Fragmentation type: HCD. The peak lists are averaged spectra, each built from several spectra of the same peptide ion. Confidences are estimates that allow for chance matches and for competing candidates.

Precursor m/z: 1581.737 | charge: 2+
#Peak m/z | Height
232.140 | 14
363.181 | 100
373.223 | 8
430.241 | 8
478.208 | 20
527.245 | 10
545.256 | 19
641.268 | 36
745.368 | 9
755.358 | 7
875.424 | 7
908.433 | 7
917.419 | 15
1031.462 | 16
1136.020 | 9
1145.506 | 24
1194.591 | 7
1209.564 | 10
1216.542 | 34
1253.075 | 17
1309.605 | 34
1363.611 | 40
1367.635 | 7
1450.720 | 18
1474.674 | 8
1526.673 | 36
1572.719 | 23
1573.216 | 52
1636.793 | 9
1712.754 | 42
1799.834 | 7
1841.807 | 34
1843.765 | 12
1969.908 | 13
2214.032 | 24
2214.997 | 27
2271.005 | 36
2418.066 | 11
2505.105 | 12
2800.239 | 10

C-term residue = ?
R, that is, arginine.

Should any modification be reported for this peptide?
No.

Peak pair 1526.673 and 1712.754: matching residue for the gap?
The match is tryptophan (W): gap 186.081, residue mass 186.079.

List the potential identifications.
LTNTDLSFGPFKEWYFANNYIYDMGR 0.99

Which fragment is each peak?
| m/z | ion |
|---|---|
| 363.181 | y3 |
| 1573.216 | p-NH3 2+ |
| 1712.754 | y13 |
| 1363.611 | y11 |
| 1526.673 | y12 |
| 641.268 | y5 |
| 2271.005 | y18 |
| 1309.605 | y21 2+ |
| 1216.542 | y10 |
| 1841.807 | y14 |
| 2214.032 | y17 |
| 1145.506 | y9 |
| 1572.719 | p-H2O 2+ |
| 478.208 | y4 |
| 545.256 | b5 |
| 1450.720 | b13 |
| 1253.075 | y20 2+ |
| 1031.462 | y8 |
| 917.419 | y7 |
| 232.140 | y2 |
| 1969.908 | y15 |
| 2505.105 | y20 |
| 2418.066 | y19 |
| 1209.564 | y19 2+ |
| 527.245 | b5-H2O |
| 2800.239 | b23 |
| 1636.793 | b14 |
| 745.368 | b7 |
| 1136.020 | y18 2+ |
| 1474.674 | y24 2+ |
| 430.241 | b4 |
| 373.223 | int. PFK |
| 875.424 | b8-NH3 |
| 1799.834 | b15 |

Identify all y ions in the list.
y2, y3, y4, y5, y7, y8, y9, y10, y11, y12, y13, y14, y15, y17, y18, y19, y20, y21 and y24.

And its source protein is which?
Nucleoside-specific channel-forming protein Tsx (tsx, P0A927), residues 111 to 136.